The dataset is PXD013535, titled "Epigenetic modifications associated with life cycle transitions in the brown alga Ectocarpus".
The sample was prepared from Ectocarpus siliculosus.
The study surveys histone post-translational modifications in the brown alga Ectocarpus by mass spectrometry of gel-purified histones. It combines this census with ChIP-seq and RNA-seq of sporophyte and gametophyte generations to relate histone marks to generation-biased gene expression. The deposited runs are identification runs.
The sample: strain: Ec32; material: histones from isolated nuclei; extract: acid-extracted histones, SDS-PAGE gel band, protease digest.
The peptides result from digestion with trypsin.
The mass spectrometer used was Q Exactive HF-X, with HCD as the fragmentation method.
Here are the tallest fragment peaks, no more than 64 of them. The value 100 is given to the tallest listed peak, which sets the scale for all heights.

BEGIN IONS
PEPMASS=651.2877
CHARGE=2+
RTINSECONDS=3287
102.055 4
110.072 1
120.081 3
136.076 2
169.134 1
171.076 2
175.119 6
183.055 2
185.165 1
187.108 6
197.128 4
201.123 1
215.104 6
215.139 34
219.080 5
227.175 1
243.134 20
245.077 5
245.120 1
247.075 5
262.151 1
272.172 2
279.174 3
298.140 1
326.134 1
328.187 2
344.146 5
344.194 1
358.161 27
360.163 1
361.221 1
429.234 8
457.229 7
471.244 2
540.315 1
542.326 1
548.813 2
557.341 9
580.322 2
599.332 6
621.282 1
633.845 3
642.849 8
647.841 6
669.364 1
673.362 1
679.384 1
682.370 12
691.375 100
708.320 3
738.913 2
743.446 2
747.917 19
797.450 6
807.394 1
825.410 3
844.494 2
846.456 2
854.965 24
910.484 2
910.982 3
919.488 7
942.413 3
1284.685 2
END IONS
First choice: DMLSFSGTSNDK (prob. 90%)
Chemical formula: C53H84N14O22S | Theoretical neutral mass: 1300.5605 Da | Backbone bonds with an ion: 4 of 11 | From protein: CS domain-containing protein (Esi_0301_0005, D8LKN6) | Protein positions: 36-47 | Protein's organism: Ectocarpus siliculosus | Measured neutral mass: 1300.561 Da | Stretches of unproven order: D1-M2, S4-F5, G7-K12
Peak labels: 120.081 (immonium F); 219.080 (a2); 247.075 (b2); 360.163 (b3); 621.282 (y6); 708.320 (y7); 942.413 (y9)